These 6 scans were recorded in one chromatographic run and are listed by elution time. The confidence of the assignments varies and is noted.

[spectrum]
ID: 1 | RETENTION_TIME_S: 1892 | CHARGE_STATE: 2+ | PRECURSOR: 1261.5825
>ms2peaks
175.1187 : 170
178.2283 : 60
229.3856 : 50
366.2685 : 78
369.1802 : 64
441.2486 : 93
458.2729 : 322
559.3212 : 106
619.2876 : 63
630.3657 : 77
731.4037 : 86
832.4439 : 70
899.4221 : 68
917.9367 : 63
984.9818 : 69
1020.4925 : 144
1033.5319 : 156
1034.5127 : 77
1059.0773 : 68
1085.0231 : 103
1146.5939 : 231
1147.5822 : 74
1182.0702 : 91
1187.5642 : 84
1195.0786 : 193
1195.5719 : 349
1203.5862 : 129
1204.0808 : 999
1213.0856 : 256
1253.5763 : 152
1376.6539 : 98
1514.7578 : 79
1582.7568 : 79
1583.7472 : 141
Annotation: y1 175.1187 | b3-NH3 369.1802 | y4-NH3 441.2486 | y4 458.2729 | y5 559.3212 | y6 630.3657 | y7 731.4037 | y8 832.4439 | y17-H3PO4++ 899.4221 | y10 1033.5319 | y11 1146.5939 | y13 1376.6539 | y15-H3PO4 1582.7568 | y15-H3PO4 isotope 1583.7472
Peptide: QKEAGLSQS[Phospho]HDDLSNTTATPSVR
How sure: low, 55%
Alternative assignments: QKEAGLS[Phospho]QSHDDLSNTTATPSVR [low, 45%]
Too few site-determining ions to place the modification firmly.

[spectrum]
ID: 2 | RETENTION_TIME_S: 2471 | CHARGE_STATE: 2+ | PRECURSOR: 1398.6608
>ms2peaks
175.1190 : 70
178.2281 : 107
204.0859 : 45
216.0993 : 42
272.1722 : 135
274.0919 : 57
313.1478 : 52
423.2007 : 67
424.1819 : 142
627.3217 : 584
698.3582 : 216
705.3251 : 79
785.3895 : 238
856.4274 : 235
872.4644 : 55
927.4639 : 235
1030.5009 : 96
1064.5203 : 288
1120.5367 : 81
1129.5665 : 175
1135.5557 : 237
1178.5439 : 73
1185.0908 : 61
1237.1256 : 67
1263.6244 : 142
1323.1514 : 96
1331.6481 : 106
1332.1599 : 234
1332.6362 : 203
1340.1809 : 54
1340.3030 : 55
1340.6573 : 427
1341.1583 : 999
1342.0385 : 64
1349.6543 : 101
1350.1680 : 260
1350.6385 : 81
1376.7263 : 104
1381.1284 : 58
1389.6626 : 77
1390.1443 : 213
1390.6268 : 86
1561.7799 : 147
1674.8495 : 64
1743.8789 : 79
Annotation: y1 175.1190 | internal SQ 216.0993 | y2 272.1722 | b3 313.1478 | b4-H2O 423.2007 | b4-NH3 424.1819 | y6 627.3217 | y7 698.3582 | y8 785.3895 | y9 856.4274 | y10 927.4639 | y21-H3PO4++ 1030.5009 | y11 1064.5203 | y23-H3PO4++ 1129.5665 | y12 1135.5557 | y23++ 1178.5439 | y25-H3PO4++ 1237.1256 | y13 1263.6244 | p-H3PO4++ 1349.6543 | p-H2O++ 1389.6626 | p-NH3++ 1390.1443 | y16 1561.7799 | y17 1674.8495 | y18-H3PO4 1743.8789
Peptide: QPSQPTTSQS[Phospho]LGQLQAHAASAPGSNPR
How sure: low, 55%
Alternative assignments: QPSQPTTS[Phospho]QSLGQLQAHAASAPGSNPR [very low, 25%]; QPSQPTT[Phospho]SQSLGQLQAHAASAPGSNPR [very low, 15%]; QPSQPT[Phospho]TSQSLGQLQAHAASAPGSNPR [very low, 5%]
Too few site-determining ions to place the modification firmly.

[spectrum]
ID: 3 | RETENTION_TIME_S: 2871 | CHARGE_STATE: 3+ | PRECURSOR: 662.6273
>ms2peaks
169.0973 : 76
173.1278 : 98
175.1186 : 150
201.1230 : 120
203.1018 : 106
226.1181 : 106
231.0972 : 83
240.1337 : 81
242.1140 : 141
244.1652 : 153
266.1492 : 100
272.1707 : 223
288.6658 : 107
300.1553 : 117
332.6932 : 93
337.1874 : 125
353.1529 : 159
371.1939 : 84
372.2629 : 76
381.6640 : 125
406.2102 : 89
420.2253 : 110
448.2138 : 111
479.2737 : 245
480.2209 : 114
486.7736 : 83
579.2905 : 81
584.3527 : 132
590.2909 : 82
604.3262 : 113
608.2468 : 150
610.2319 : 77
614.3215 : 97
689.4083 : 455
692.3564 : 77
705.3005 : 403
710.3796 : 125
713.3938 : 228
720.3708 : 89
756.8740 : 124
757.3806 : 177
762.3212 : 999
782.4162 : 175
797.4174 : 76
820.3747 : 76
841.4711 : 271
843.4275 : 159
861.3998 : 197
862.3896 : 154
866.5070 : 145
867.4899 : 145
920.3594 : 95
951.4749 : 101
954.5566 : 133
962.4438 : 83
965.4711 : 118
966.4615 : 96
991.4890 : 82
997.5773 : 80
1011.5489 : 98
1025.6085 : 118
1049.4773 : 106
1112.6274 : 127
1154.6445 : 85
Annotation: y6++ 353.1529 | y7++ 381.6640 | y4 448.2138 | y5 608.2468 | y6 705.3005 | b7-H3PO4 710.3796 | y7 762.3212 | y8 861.3998 | y9 962.4438 | y10 1049.4773
Peptide: QASQLS[Phospho]LESTVGPC[Carbamidomethyl]GERS
How sure: low, 45%
Alternative assignments: QAS[Phospho]QLSLESTVGPC[Carbamidomethyl]GERS [low, 40%]
Too few site-determining ions to place the modification firmly.

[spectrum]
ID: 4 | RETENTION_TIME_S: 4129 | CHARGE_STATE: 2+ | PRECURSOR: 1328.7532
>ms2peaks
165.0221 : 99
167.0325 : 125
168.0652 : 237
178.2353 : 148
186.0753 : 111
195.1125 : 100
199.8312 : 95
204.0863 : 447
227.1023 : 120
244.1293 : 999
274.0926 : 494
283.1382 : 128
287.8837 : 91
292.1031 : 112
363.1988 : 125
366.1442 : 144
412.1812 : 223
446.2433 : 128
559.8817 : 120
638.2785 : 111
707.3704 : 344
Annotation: none
Peptide: unknown

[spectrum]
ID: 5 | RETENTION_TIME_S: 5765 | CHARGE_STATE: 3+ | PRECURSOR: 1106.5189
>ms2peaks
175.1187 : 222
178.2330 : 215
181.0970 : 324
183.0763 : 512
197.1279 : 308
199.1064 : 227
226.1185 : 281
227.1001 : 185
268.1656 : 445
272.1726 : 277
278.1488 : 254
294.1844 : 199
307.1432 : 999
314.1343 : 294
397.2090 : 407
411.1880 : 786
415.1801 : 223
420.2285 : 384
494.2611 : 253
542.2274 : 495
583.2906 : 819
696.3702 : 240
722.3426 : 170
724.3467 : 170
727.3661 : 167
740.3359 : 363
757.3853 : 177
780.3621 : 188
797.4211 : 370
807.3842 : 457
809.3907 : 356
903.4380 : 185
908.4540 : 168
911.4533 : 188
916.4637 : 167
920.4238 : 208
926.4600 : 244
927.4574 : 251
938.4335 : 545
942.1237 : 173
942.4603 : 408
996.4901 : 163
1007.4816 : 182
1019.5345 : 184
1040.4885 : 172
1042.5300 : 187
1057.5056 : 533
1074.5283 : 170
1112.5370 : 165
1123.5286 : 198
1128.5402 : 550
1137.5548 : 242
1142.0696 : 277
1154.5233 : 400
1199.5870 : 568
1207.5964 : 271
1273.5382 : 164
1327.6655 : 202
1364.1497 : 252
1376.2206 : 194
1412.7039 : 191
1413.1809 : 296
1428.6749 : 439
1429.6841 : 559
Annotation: b2-H2O 183.0763 | y2 307.1432 | internal PTD 314.1343 | b4-H3PO4 397.2090 | internal PPTD 411.1880 | internal PTTD 415.1801 | y3 420.2285 | b5-H3PO4 494.2611 | internal PPTDM 542.2274 | y4 583.2906 | y5 696.3702 | y6 797.4211 | b8-H3PO4 807.3842 | y7-H2O 908.4540 | y7 926.4600 | y7 isotope 927.4574 | b9-H3PO4 938.4335 | y8-NH3 1040.4885 | y18++ 1042.5300 | y8 1057.5056 | y9 1128.5402 | y10 1199.5870 | y12 1428.6749 | y12 isotope 1429.6841
Peptide: [Acetyl]-SALT[Phospho]PPTDMPTPTTDKITQAAMETIYLC[Carbamidomethyl]K
How sure: high, 90%
Alternative assignments: [Acetyl]-S[Phospho]ALTPPTDMPTPTTDKITQAAMETIYLC[Carbamidomethyl]K [very low, 5%]
Too few site-determining ions to place the modification firmly.
Molecular formula: C140H230N33O51PS3 | Precursor mass error: +0.9 ppm

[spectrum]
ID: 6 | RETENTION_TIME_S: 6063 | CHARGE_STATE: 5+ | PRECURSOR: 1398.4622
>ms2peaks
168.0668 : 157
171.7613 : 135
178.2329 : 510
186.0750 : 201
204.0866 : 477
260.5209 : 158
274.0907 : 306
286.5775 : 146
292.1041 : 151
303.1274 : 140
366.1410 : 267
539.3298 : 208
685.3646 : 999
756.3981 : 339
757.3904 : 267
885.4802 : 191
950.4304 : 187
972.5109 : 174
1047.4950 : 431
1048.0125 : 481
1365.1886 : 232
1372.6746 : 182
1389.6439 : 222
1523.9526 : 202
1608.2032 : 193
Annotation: none
Peptide: not identified

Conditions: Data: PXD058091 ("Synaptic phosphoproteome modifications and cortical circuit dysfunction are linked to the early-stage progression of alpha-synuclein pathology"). Sample organism: Mus musculus. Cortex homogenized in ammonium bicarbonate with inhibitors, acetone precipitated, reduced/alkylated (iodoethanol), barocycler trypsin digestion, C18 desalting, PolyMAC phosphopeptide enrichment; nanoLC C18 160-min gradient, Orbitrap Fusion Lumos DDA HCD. The sample: strain: C57; material: sensorimotor cortex homogenate; treatment: alpha-synuclein preformed fibrils; time: 3 months post-injection; extract: phosphopeptide enrichment (PolyMAC). Digestion protease: trypsin. Instrument = Orbitrap Fusion Lumos; fragmentation = HCD.